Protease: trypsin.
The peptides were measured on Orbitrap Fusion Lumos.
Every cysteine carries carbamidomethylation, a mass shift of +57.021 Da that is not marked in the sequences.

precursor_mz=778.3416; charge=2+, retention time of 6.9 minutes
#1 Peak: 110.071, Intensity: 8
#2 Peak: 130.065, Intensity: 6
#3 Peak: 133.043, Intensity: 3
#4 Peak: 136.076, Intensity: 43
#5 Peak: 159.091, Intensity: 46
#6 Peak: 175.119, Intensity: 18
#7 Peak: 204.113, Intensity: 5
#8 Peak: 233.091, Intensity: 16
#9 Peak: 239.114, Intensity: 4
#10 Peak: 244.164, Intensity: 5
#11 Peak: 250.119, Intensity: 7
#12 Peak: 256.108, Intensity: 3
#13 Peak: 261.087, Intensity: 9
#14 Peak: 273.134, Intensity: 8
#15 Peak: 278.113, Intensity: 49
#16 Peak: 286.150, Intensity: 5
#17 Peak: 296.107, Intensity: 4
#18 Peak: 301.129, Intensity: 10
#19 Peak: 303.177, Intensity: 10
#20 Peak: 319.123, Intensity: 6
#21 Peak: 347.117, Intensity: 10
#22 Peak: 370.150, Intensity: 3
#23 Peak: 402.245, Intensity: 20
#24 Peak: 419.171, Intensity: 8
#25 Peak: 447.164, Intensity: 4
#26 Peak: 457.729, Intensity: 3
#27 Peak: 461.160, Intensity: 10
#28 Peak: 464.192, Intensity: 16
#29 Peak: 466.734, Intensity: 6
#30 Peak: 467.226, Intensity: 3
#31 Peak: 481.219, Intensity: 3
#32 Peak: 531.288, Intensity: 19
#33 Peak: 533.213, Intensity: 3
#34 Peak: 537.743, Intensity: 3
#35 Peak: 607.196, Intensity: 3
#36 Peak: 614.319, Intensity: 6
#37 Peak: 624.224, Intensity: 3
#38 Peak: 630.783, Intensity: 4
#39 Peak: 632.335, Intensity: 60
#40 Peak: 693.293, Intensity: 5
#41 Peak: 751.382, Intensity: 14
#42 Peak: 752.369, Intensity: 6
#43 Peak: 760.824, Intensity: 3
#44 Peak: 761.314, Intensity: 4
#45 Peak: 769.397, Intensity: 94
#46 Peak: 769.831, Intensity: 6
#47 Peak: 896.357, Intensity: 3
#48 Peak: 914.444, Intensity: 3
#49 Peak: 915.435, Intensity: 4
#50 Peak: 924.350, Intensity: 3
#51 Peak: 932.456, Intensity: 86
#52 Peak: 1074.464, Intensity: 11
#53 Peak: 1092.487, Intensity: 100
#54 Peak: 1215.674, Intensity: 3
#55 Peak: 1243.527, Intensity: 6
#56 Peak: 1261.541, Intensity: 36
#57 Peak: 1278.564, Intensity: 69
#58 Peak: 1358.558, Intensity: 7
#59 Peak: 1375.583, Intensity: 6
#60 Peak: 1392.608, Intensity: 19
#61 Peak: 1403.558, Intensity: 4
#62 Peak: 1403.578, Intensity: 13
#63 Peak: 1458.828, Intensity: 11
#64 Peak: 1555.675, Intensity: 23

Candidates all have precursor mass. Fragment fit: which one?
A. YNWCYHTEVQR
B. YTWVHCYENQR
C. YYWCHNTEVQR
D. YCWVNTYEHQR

Option A, YNWCYHTEVQR. Matched b and y ion counts: 15 for A, 3 for B, 7 for C and 3 for D.

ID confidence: near certain, 99%
Assigned peaks:
110.071  imm H
133.043  imm C(cam)
136.076  imm Y
159.091  imm W
175.119  y_1
239.114  internal HT
250.119  a_2
261.087  b_2-NH3
273.134  internal NW-CO
278.113  b_2
286.150  y_2-NH3
301.129  internal NW
303.177  y_2
319.123  internal WC-CO
347.117  internal WC
402.245  y_3
447.164  b_3-NH3
457.729  y_7-H2O²⁺
461.160  internal NWC
464.192  b_3
466.734  y_7²⁺
467.226  internal HTEV
531.288  y_4
537.743  y_8-H2O²⁺
607.196  b_4-NH3
614.319  y_5-H2O
624.224  b_4
630.783  y_9-H2O²⁺
632.335  y_5
751.382  y_6-H2O
752.369  y_6-NH3
769.397  y_6
769.831  parent-NH3²⁺
914.444  y_7-H2O
915.435  y_7-NH3
924.350  b_6
932.456  y_7
1092.487  y_8
1261.541  y_9-NH3
1278.564  y_9
1375.583  y_10-NH3
1392.608  y_10
1555.675  parent